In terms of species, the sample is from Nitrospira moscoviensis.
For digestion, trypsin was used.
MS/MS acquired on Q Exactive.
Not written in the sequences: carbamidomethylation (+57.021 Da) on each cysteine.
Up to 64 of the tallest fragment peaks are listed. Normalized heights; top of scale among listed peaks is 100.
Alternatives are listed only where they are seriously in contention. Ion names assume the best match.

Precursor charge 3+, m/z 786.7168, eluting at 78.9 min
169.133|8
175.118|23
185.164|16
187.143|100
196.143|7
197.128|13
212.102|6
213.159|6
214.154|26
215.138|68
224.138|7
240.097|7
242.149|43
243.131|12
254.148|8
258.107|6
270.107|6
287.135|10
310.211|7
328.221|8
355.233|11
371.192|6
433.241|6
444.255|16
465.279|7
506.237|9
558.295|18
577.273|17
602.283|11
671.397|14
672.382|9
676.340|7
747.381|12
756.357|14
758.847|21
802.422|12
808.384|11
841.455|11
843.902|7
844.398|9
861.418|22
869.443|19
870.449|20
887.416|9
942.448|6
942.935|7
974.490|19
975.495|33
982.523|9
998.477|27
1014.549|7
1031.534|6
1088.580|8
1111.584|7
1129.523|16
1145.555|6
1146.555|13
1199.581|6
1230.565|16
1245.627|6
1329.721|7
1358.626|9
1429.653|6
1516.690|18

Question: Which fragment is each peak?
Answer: y(1) (175.118), a(2) (187.143), b(2)-H2O (197.128), b(2) (215.138), EQ-H2O internal (240.097), AVA internal (242.149), LE internal (243.131), EQ internal (258.107), y(2)-NH3 (287.135), b(3)-H2O (310.211), b(3) (328.221), LEQ internal (371.192), y(4) (506.237), y(5) (577.273), y(6) (676.340), y(7) (747.381), y(14)^2 (758.847), y(15)^2 (808.384), y(16)^2 (843.902), y(8)-NH3 (844.398), y(8) (861.418), y(17)^2 (887.416), y(18)-H2O^2 (942.448), y(18)-NH3^2 (942.935), b(10)-H2O (982.523), y(9) (998.477), y(10) (1129.523), y(11) (1230.565), y(12) (1358.626), y(13) (1429.653), y(14) (1516.690)

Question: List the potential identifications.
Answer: {"TILEQSAVSAQTMHNAVAAMER": "near certain"}

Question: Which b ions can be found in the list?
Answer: b2 and b3.

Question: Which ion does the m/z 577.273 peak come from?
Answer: For m/z 577.273, the assignment is y(5): the last 5 residues (AAMER), charge 1+.

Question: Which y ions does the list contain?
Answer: y1, y4, y5, y6, y7, y8, y9, y10, y11, y12, y13, y14, y15, y16 and y17.